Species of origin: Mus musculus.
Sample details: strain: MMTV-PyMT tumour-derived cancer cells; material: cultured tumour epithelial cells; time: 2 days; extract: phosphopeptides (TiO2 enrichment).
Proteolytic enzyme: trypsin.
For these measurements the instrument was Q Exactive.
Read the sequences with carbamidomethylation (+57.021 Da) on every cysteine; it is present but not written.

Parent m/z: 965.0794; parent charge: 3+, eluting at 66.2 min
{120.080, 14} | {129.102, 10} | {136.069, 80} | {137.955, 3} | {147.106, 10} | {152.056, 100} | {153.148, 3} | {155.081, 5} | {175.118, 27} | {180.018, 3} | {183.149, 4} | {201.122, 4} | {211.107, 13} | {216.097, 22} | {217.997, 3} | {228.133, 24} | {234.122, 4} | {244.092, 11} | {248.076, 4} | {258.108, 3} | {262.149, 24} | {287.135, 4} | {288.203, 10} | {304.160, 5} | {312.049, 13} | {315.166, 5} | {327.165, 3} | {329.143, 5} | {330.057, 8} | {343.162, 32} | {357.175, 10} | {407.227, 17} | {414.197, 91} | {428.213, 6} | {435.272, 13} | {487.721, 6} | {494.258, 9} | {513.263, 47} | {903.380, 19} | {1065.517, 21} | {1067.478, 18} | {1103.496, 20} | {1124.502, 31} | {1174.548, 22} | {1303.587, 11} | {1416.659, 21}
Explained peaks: nothing assigned
Peptide: none found